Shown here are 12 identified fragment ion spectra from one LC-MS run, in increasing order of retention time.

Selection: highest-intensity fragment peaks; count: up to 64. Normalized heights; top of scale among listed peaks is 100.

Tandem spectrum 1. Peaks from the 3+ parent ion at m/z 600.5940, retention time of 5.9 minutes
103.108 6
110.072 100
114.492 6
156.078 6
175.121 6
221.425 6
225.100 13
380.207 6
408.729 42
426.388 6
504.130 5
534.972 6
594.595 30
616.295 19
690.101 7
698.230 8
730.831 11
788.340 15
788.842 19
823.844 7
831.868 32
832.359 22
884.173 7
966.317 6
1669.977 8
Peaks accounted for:
175.12,y1 +R
408.73,y7(2+)
616.30,y11(2+)
730.83,y13(2+) +ND
788.34,y14(2+) +D
831.87,y15(2+) +S
225.10,b2 +HS
698.23,b6
966.32,b9-H2O
594.60,p-H2O(3+)
110.07,imm(H)
788.84,y14(2+) M+1
Possible identities:
1. HSDNDENGDVGNQSRR [high, 90%]
Explained intensity: 76%
Taxon: Marchantia polymorpha

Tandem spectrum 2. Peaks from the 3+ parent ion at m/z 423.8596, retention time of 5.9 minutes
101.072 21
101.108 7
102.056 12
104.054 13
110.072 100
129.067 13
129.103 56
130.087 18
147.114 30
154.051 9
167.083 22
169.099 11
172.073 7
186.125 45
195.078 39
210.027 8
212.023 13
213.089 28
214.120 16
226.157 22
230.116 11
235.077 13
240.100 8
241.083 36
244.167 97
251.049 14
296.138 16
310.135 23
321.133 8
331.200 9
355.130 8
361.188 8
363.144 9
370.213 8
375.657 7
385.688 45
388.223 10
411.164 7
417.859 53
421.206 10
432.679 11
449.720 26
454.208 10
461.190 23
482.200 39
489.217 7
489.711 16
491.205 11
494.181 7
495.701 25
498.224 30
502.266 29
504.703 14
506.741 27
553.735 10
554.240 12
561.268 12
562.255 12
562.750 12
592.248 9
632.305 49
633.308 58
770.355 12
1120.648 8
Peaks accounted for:
147.11,y1 +K
244.17,y2 +P
331.20,y3 +S
388.22,y4 +G
502.27,y5 +N
633.31,y6 +M
385.69,y7(2+) +H
421.21,y8(2+) +A
449.72,y9(2+) +G
506.74,y10(2+) +N
129.10,y1-H2O
130.09,y1-NH3
226.16,y2-H2O
370.21,y4-H2O
498.22,y10-NH3(2+)
562.26,y11-H2O(2+)
562.75,y11-NH3(2+)
240.10,b2-H2O
241.08,b2-NH3
355.13,b3-NH3
411.16,b4-H2O
482.20,b5-H2O
310.14,b6-H2O(2+)
375.66,b7-H2O(2+)
432.68,b8-H2O(2+)
461.19,b9-H2O(2+)
504.70,b10-H2O(2+)
101.07,a1
230.12,a2
417.86,p-H2O(3+)
129.07,GA internal
172.07,NG internal
101.11,imm(K)
102.06,imm(E)
104.05,imm(M)
110.07,imm(H)
Possible identities:
1. QENGAHMNGSPK [very high, 99%]
Explained intensity: 67%
Taxon: Marchantia polymorpha

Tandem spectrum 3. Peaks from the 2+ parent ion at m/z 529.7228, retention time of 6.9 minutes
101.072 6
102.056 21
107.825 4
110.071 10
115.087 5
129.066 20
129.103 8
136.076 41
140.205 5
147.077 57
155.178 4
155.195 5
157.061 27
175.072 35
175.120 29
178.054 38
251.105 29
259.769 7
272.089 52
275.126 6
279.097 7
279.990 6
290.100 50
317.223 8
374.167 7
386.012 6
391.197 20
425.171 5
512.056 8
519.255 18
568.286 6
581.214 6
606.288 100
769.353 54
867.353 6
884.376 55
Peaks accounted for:
175.12,y1 +R
391.20,y3 +SE
519.26,y4 +Q
606.29,y5 +S
769.35,y6 +Y
884.38,y7 +D
175.07,b2 +SS
290.10,b3 +D
374.17,y3-NH3
867.35,y7-NH3
157.06,b2-H2O
272.09,b3-H2O
147.08,a2
251.11,YS internal
279.10,DY internal
101.07,imm(Q)
102.06,imm(E)
136.08,imm(Y)
Possible identities:
1. SSDYSQSER [very high, 99%]
Explained intensity: 80%

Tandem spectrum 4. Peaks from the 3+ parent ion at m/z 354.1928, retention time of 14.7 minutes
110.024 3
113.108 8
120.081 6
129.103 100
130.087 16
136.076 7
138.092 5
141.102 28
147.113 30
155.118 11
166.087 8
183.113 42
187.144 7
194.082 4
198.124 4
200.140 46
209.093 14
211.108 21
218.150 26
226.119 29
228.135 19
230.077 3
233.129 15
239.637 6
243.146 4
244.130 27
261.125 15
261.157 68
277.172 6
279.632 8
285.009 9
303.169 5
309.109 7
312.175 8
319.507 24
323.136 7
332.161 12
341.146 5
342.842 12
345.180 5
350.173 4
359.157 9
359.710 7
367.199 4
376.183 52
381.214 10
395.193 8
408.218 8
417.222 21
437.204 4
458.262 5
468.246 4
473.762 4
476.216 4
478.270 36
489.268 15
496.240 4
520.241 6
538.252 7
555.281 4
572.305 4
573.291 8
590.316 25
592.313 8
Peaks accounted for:
147.11,y1 +K
261.16,y2 +N
376.18,y3 +D
489.27,y4 +I
590.32,y5 +T
359.71,y6(2+) +K
417.22,y7(2+) +D
473.76,y8(2+) +L
228.14,b2 +NL
572.31,b5 +DKT
129.10,y1-H2O
130.09,y1-NH3
243.15,y2-H2O
244.13,y2-NH3
359.16,y3-NH3
573.29,y5-NH3
408.22,y7-H2O(2+)
211.11,b2-NH3
555.28,b5-NH3
200.14,a2
230.08,DN internal
345.18,DKT internal
458.26,LDKT internal
Possible identities:
1. NLDKTIDNK [very high, 99%]
Explained intensity: 53%

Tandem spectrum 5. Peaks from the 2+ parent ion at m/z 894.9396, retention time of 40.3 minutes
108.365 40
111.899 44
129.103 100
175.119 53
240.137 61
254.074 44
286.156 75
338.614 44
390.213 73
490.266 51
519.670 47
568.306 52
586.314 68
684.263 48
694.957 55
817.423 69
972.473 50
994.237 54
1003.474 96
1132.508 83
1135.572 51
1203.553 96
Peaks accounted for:
175.12,y1 +R
390.21,y3 +SQ
817.42,y7
1003.47,y9 +GE
1132.51,y10 +E
1203.55,y11 +A
586.31,b5
972.47,b9
286.16,y2-NH3
568.31,b5-H2O
Possible identities:
1. LSEKQAEGEGQELSQR [high, 90%]
Explained intensity: 53%
Taxon: Marchantia polymorpha

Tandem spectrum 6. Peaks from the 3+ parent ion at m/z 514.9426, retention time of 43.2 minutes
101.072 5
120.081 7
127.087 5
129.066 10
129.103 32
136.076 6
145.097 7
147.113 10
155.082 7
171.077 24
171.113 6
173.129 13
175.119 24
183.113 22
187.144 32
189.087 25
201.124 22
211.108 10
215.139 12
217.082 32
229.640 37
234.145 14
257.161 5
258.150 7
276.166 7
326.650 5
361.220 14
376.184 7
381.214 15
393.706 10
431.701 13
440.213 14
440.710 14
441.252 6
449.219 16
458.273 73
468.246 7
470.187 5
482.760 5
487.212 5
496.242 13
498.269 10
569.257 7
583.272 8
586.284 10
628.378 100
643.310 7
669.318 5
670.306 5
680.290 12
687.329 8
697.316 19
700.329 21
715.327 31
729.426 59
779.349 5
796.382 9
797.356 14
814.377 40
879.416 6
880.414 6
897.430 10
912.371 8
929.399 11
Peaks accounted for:
175.12,y1 +R
361.22,y3 +SV
458.27,y4 +P
229.64,y4(2+)
258.15,y5(2+) +G
628.38,y6 +L
729.43,y7 +T
715.33,b6
257.16,y2-NH3
498.27,y5-NH3
211.11,b2-H2O
468.25,b4-H2O
583.27,b5-H2O
697.32,b6-H2O
796.38,b7-H2O
897.43,b8-H2O
449.22,b8-H2O(2+)
201.12,a2
687.33,a6
127.09,GP-CO internal
155.08,GP internal
171.11,LG internal
187.14,TL-CO internal
215.14,TL internal
487.21,KEDN internal
Possible identities:
1. EVKEDNVTLGPSVR [very high, 99%]
Explained intensity: 53%
Taxon: Marchantia polymorpha

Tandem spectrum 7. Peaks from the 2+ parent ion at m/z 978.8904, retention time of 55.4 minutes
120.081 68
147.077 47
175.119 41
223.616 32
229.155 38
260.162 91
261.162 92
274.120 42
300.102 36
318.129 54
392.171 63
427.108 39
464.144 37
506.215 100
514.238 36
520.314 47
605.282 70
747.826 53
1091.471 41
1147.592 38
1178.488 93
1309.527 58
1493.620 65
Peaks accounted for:
175.12,y1 +R
392.17,y3 +GC[Carbamidomethyl]
506.22,y4 +N
605.28,y5 +V
1091.47,y9
1178.49,y10 +S
1309.53,y11 +M
1493.62,y13 +PS
464.14,b4
318.13,y2-NH3
Possible identities:
1. DSM[Oxidation]NPSMSEEDIVNGC[Carbamidomethyl]R [very high, 98%]
Explained intensity: 48%
Taxon: Marchantia polymorpha

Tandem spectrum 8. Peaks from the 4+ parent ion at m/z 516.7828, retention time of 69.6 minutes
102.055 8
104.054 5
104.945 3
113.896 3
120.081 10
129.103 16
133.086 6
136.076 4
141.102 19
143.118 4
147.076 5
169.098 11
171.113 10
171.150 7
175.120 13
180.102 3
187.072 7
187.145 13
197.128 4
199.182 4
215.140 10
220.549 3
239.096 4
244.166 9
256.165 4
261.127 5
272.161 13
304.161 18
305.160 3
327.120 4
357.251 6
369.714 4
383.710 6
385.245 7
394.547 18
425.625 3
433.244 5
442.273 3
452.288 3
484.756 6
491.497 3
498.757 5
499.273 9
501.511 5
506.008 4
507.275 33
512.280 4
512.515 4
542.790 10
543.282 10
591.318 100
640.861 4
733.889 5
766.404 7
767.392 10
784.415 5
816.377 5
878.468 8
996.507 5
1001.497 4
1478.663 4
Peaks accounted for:
175.12,y1 +R
304.16,y2 +E
507.28,y8(2+)
542.79,y9(2+) +A
591.32,y10(2+) +P
394.55,y10(3+)
640.86,y11(2+) +V
733.89,y13(2+) +GE
784.42,b7
996.51,y8-NH3
498.76,y8-NH3(2+)
452.29,b4-NH3
766.40,b7-H2O
767.39,b7-NH3
383.71,b7-H2O(2+)
433.24,b8-H2O(2+)
512.28,p-H2O(4+)
141.10,PA-CO internal
169.10,PA internal
187.07,EG internal
197.13,VP internal
102.06,imm(E)
Possible identities:
1. QLKVEGEVPAPLRDVEER [high, 90%]
Explained intensity: 56%
Taxon: Marchantia polymorpha

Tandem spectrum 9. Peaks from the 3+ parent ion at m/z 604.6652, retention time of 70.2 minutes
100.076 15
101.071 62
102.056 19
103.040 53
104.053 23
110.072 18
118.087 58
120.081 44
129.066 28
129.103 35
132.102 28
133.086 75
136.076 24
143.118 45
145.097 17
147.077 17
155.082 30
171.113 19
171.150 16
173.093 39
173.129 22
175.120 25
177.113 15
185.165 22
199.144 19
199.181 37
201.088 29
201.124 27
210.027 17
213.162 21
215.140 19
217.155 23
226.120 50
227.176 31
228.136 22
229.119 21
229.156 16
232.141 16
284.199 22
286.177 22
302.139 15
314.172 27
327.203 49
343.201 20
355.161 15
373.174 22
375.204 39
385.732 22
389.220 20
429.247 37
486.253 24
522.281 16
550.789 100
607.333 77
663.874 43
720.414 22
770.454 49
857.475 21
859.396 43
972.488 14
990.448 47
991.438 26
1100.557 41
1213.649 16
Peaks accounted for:
175.12,y1 +R
232.14,y2 +G
770.45,y7
385.73,y7(2+)
857.48,y8 +S
429.25,y8(2+)
522.28,y10(2+) +AD
1100.56,y11 +G
550.79,y11(2+)
1213.65,y12 +L
607.33,y12(2+)
663.87,y13(2+) +L
720.41,y14(2+) +L
173.09,b2 +AT
373.17,b4 +AE
486.25,b5 +L
155.08,b2-H2O
226.12,b3-H2O
355.16,b4-H2O
145.10,a2
284.20,LLG internal
314.17,AEL internal
102.06,imm(E)
Possible identities:
1. ATAELLLGADSPAIKEGR [very high, 99%]
Explained intensity: 39%

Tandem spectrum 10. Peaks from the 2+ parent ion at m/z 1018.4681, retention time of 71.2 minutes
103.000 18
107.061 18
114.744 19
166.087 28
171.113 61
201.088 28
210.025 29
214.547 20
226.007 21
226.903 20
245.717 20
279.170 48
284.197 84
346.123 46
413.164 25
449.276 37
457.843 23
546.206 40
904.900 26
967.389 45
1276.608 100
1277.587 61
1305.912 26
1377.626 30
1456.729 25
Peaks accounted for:
1276.61,y12
201.09,b2 +AE
546.21,b5 +TED
413.16,b4-H2O
346.12,TED internal
Possible identities:
1. AETEDITPLVC[Carbamidomethyl]DNGSGMVK [high, 90%]
Explained intensity: 27%

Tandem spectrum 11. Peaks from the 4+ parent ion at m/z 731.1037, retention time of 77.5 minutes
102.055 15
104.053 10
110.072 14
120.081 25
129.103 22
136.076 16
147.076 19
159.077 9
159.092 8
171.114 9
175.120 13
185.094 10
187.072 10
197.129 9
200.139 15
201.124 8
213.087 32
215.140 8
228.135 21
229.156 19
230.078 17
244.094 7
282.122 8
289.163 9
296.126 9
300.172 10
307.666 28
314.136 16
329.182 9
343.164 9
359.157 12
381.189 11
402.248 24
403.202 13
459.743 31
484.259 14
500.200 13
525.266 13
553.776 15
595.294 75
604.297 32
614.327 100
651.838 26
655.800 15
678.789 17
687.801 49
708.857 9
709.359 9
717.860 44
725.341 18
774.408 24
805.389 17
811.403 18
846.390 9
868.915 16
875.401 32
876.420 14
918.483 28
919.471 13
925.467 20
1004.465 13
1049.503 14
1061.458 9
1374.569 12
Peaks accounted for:
175.12,y1 +R
289.16,y2 +N
402.25,y3 +L
614.33,y5 +PD
307.67,y5(2+)
875.40,y8 +GGM[Oxidation]
1004.47,y9 +E
1061.46,y10 +G
687.80,y13(2+) +PDT
282.12,b3 +SGH
381.19,b4 +V
805.39,b8
403.20,b8(2+)
918.48,b9 +L
459.74,b9(2+)
525.27,b10(2+) +M
553.78,b11(2+) +G
604.30,b12(2+) +T
717.86,b14(2+) +IN
774.41,b15(2+) +I
811.40,y8-CH4SO
655.80,y13-CH4SO(2+)
678.79,y13-H2O(2+)
595.29,b12-H2O(2+)
651.84,b13-H2O(2+)
708.86,b14-H2O(2+)
709.36,b14-NH3(2+)
159.08,GT internal
185.09,PD-CO internal
187.07,GE internal
197.13,TI-H2O internal
200.14,IN-CO internal
201.12,SL internal
213.09,PD internal
215.14,TI internal
228.14,IN internal
244.09,GEG internal
296.13,PDT-H2O internal
314.14,PDT internal
329.18,TIN internal
343.16,DLN internal
500.20,PDTGE internal
102.06,imm(E)
104.05,imm(M)
110.07,imm(H)
Possible identities:
1. SGHVSHSLLMGTINIPDTGEGGM[Oxidation]PDLNR [very high, 99%]
Explained intensity: 76%

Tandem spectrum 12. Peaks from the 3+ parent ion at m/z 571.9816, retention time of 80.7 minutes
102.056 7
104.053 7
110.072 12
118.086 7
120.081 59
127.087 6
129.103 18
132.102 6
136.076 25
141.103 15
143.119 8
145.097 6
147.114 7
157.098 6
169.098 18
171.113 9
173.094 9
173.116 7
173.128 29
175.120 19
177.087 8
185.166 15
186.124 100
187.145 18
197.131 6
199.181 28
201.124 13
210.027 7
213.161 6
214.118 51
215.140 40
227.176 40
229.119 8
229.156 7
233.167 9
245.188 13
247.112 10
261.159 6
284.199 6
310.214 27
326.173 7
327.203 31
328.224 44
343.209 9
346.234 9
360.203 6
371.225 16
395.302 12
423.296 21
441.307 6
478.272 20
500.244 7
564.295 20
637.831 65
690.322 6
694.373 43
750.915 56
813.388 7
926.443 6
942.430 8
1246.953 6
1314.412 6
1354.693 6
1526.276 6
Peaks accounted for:
175.12,y1 +R
343.21,y3 +PA
371.23,y6(2+) +LER
478.27,y8(2+) +VD
564.30,y10(2+) +GD
637.83,y11(2+) +F
694.37,y12(2+) +I
750.92,y13(2+) +L
214.12,b2 +NV
327.20,b3 +L
1354.69,b12-NH3
186.12,a2
141.10,PA-CO internal
169.10,PA internal
185.17,VL-CO internal
199.18,LI-CO internal
201.12,DL-CO internal
213.16,VL internal
227.18,LI internal
229.12,DL internal
233.17,IF-CO internal
261.16,IF internal
102.06,imm(E)
120.08,imm(F)
Possible identities:
1. NVLIFGDVDLERPAR [very high, 99%]
Explained intensity: 59%

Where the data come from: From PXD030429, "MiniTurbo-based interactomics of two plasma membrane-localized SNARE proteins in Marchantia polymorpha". Taxon: Marchantia polymorpha. Proteolytic enzyme: trypsin. Instrument: Q Exactive, HCD.